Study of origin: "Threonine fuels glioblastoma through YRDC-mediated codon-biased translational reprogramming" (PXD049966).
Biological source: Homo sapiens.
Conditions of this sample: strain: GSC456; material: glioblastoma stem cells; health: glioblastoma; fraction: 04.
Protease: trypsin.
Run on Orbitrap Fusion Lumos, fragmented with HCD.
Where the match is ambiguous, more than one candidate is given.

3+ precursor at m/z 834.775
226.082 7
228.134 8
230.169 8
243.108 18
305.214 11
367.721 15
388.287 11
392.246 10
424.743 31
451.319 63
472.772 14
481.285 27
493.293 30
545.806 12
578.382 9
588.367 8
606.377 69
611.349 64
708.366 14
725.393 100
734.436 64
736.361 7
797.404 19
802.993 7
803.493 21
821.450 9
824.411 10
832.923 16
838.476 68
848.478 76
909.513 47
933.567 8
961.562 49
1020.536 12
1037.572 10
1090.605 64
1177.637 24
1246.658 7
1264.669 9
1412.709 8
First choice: [TMTpro]-STIQNLESSSNQALNC[Carbamidomethyl]K[TMTpro]
How sure: confident, 99%
Other contenders: none close
Mods: a TMTpro tag on the N-terminus, carbamidomethylation on C16 and a TMTpro tag on K17; Calculated mass: 2501.3041 Da; Intensity explained: 81%; Bond coverage: 15 of 16; Protein match: Intron Large complex component GCFC2 (GCFC2, P16383); Location: 305-321; Organism: Homo sapiens; Order not shown by the fragments: S10-N11
Fragment assignments: 725.39 y_3+ | 848.48 b_5+ | 606.38 b_3+ | 838.48 y_4+ | 611.35 y_2+ | 734.44 b_4+ | 1090.61 b_7+ | 451.32 y_1+ | 961.56 b_6+ | 909.51 y_5+ | 493.29 b_2+ | 1177.64 b_8+ | 243.11 int(QN) | 708.37 y_3-NH3+ | 1020.54 y_6-NH3+ | 305.21 cleaved tag | 392.25 b_1+ | 1037.57 y_6+ | 821.45 y_4-NH3+ | 578.38 a_3+ | 1264.67 b_9+ | 228.13 int(NL) | 933.57 a_6+ | 588.37 b_3-H2O+ | 1412.71 y_10+ | 1246.66 b_9-H2O+